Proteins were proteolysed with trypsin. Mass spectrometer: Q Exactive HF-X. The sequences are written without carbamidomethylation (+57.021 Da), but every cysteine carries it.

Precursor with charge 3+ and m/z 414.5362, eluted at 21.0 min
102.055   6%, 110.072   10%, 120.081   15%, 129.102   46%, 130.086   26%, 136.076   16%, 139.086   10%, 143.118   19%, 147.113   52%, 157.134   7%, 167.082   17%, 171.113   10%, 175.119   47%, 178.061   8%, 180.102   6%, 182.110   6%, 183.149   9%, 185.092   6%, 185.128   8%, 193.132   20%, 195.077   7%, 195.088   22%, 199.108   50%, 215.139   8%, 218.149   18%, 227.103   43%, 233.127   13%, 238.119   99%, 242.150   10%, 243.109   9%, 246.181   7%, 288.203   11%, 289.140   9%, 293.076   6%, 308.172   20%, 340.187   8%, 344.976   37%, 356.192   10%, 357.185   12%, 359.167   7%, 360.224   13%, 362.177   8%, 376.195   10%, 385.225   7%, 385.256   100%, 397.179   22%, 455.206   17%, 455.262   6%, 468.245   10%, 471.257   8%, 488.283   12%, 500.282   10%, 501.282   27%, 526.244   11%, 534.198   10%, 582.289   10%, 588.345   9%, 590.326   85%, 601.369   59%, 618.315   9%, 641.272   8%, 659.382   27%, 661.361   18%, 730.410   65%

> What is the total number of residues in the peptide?
The peptide has 11 residues.

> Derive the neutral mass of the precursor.
Applying (m/z − 1.00728) × 3 yields 1240.587 Da.

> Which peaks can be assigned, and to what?
mz,ion
110.072,H immonium
175.119,y1
193.132,y3^2
195.088,b2
288.203,y2
308.172,b3
385.256,y3
455.206,b4
500.282,y4
526.244,b5
641.272,b6

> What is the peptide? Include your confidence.
GHLM[+15.9949]ADTDPLR (confidence 0.99)

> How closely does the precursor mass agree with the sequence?
Using the theoretical m/z of 414.5363, one obtains an error of -0.2 ppm.

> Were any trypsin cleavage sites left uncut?
Missed sites: 0.

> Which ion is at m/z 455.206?
mz=455.206; ion=b4; description=the first 4 residues (GHLM), charge 1+

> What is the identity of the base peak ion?
The ion observed at m/z 385.256 is y3. It represents the last 3 residues (PLR), charge 1+.